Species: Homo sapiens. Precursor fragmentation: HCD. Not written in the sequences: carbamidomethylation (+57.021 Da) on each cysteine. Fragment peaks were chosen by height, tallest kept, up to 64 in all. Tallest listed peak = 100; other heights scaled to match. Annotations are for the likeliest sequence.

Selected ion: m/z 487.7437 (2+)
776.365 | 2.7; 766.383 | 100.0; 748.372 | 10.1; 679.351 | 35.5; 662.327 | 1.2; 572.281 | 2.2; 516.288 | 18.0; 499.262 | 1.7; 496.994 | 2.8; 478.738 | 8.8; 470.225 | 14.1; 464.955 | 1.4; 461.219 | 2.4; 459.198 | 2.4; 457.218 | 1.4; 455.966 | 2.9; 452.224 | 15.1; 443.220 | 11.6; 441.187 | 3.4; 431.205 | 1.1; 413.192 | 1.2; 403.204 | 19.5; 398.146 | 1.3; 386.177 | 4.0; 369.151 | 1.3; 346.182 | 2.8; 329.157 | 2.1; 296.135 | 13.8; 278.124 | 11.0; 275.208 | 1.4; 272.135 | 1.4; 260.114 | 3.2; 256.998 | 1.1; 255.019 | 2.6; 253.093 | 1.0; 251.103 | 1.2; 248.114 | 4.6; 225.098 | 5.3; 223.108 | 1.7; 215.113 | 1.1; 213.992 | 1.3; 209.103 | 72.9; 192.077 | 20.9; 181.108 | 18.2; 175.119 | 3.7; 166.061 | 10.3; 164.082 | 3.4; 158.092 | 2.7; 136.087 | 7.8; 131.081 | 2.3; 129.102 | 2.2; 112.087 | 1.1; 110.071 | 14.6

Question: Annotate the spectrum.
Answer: y(1) +R (175.12), y(4) +GGG (346.18), y(5) +G (403.20), y(6) +L (516.29), y(7) +Y (679.35), y(8) +S (766.38), y(9) 2+ +H (452.22), b(2) +AH (209.10), b(3) +S (296.14), b(4) +Y (459.20), b(5) +L (572.28), y(1)-NH3 (158.09), y(2)-NH3 (215.11), y(3)-NH3 (272.14), y(4)-NH3 (329.16), y(5)-NH3 (386.18), y(6)-NH3 (499.26), y(7)-NH3 (662.33), y(8)-H2O (748.37), y(9)-H2O 2+ (443.22), b(3)-H2O (278.12), b(4)-H2O (441.19), a(2) (181.11), a(4) (431.21), precursor-H2O 2+ (478.74), internal SY-CO (223.11), internal HS (225.10), internal SY (251.10), H immonium (110.07), R-NH3 immonium (112.09)

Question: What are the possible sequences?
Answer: AHSYLGGGGR (almost certain)

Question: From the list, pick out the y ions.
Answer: y1, y4, y5, y6, y7, y8 and y9.